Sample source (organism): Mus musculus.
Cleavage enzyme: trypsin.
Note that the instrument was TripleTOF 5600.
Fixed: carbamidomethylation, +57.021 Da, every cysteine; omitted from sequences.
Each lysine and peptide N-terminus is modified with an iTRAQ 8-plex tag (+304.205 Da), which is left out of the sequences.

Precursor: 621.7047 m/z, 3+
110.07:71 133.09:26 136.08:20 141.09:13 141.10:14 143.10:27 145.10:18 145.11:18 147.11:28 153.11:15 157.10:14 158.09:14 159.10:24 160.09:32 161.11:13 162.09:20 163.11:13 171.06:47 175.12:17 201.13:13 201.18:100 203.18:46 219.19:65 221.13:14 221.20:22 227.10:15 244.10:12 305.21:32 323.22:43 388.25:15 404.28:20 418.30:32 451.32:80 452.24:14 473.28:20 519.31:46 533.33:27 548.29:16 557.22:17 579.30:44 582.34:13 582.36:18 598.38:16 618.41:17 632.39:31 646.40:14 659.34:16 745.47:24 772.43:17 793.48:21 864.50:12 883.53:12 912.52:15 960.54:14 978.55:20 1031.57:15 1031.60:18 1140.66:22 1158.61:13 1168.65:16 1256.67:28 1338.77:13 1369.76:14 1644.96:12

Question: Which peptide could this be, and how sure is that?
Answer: LDLFANVVHVK 90%

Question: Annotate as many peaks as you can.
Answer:
| m/z | ion |
|---|---|
| 110.07 | imm(H) |
| 305.21 | cleaved tag |
| 418.30 | b1 |
| 451.32 | y1 |
| 533.33 | b2 |
| 618.41 | a3 |
| 646.40 | b3 |
| 793.48 | b4 |
| 864.50 | b5 |
| 960.54 | b6-H2O |
| 978.55 | b6 |

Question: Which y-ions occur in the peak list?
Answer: y1.

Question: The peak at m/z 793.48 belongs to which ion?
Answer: The peak at m/z 793.48 comes from b4, that is, the first 4 residues (LDLF), charge 1+.